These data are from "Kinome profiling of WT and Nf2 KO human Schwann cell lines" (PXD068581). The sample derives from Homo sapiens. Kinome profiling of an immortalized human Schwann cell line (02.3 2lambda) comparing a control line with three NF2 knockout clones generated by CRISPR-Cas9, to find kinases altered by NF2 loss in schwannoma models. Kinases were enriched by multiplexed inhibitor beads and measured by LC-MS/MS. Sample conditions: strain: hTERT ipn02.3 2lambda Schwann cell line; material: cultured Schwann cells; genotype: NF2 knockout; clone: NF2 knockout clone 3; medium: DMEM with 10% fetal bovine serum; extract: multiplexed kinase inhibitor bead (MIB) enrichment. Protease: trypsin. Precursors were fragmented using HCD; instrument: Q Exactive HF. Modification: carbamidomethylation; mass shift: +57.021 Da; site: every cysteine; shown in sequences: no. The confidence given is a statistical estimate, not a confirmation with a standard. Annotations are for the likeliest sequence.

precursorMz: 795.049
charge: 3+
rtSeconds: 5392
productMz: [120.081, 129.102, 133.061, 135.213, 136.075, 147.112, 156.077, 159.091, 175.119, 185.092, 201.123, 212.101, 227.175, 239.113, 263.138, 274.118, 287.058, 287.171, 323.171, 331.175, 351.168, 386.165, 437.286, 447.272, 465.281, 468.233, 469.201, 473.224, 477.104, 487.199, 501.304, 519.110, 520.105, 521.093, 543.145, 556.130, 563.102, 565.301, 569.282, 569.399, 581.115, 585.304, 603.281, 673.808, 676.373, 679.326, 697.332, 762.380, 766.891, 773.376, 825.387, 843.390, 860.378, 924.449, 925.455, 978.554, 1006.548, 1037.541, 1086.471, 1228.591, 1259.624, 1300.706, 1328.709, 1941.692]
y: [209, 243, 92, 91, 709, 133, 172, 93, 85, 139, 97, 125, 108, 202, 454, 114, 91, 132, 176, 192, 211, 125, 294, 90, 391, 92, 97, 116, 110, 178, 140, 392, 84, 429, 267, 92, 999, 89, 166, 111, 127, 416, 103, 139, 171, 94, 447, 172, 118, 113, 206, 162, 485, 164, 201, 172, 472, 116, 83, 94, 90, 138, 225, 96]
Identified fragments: y1-H2O+ at 129.102 | imm(Y) at 136.075 | y1+ at 147.112 | b2+ at 239.113 | y3-CH4SO+ at 287.171 | y3+ at 351.168 | int(PSSN) at 386.165 | b4+ at 487.199 | y5-CH4SO+ at 501.304 | y5+ at 565.301 | b12++ at 673.808 | b6-H2O+ at 679.326 | b6+ at 697.332 | y14++ at 762.380 | y7+ at 825.387 | y8+ at 924.449 | y9+ at 1037.541
Candidate peptides: {"HTM[Oxidation]TPIYPSSNTLVEMTLGM[Oxidation]K": 0.99}
Modified residues: oxidation on M3 and oxidation on M20
Theoretical neutral mass: 2382.1269 Da
Bond coverage: 10 of 20
Source protein: Serine/threonine-protein kinase TBK1 (TBK1, Q9UHD2)
Protein positions: 671-691
Species: Homo sapiens
Neutral mass: 2382.125 Da